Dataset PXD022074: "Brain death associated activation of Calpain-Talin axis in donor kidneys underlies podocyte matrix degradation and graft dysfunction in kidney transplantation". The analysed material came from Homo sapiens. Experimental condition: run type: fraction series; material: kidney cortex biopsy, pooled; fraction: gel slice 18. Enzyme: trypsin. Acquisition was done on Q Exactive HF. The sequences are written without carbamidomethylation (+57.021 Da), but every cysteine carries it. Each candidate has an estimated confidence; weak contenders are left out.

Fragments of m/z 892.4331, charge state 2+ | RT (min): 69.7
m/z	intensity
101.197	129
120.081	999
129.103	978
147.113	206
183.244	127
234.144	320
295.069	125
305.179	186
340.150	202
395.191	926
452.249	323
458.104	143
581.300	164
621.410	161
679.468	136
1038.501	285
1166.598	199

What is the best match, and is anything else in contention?
(pyro)-QLDMFKTNLEEFASK
Conf.: 99%

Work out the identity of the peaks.
120.081 immonium F; 129.103 y1-H2O+; 147.113 y1+; 234.144 y2+; 305.179 y3+; 340.150 b3+; 452.249 y4+; 581.300 y5+; 1038.501 y9+; 1166.598 y10+